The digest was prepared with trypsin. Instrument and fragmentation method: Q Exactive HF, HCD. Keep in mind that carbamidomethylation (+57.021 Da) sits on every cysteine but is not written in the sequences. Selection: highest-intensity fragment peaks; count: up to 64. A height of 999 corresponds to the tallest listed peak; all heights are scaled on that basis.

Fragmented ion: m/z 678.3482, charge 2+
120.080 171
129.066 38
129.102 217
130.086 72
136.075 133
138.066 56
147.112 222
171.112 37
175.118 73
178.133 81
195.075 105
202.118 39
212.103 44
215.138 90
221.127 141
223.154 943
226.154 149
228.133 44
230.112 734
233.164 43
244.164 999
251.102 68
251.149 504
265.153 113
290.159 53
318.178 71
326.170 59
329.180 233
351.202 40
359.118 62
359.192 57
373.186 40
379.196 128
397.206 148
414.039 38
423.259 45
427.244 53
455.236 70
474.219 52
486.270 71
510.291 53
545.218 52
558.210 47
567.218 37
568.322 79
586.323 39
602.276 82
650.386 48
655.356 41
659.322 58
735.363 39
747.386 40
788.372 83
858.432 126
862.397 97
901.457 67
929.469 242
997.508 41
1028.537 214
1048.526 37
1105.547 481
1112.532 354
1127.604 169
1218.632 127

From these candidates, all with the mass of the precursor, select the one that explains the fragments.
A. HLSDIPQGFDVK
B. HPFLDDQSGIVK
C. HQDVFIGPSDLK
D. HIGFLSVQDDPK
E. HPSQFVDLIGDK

HIGFLSVQDDPK, labeled D.

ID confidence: almost certain
Annotated peaks: 244.164 y2, 223.154 a2, 251.149 b2, 1105.547 y10, 1112.532 b10, 147.112 y1, 129.102 y1-H2O, 120.080 imm F, 226.154 y2-H2O, 1218.632 y11, 788.372 y7, 602.276 y5, 568.322 b5, 130.086 y1-NH3, 318.178 internal IGF, 455.236 b4, 901.457 y8, 359.118 internal QDD, 359.192 y3, 290.159 b3-H2O, 427.244 a4, 474.219 y4, 228.133 internal VQ, 655.356 b6, 997.508 b9, 1048.526 y9, 171.112 internal IG